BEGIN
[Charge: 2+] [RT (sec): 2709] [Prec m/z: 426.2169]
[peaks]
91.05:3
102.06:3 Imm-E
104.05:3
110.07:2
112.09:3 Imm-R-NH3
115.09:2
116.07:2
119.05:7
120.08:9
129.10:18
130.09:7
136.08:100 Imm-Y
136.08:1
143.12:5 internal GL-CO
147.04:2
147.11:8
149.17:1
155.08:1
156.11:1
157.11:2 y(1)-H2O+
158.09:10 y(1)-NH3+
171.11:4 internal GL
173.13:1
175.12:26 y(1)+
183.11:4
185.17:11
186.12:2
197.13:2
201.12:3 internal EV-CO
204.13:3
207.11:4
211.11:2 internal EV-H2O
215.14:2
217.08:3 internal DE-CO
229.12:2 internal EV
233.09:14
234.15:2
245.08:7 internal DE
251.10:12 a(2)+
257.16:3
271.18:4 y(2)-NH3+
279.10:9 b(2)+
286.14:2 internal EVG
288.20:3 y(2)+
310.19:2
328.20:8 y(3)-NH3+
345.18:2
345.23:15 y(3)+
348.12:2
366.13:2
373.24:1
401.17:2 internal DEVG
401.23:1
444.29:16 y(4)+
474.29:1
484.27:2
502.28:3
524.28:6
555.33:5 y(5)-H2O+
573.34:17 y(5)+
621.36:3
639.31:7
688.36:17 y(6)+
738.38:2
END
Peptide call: YDEVGLR
Match probability: 99%
Could also be: none
Calculated monoisotopic mass: 850.4185 Da; Intensity explained: 65%; Backbone bonds with an ion: 6 of 6; From protein: Organic solvent tolerance-like N-terminal domain-containing protein (HMPREF0397_0632, D5RBP7); Residues: 247-253

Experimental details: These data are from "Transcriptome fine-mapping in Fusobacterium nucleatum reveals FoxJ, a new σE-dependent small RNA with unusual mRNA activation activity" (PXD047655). The sample was obtained from Fusobacterium nucleatum subsp. nucleatum ATCC 23726. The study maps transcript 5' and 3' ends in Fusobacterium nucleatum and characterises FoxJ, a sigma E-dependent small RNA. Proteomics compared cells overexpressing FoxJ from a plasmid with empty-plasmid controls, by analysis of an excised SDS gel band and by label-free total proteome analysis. Experimental condition: strain: ATCC 23726; material: cells; genome: NZ_CP028109.1. Peptides were produced with trypsin as the protease. Run on Orbitrap Fusion, fragmented with HCD.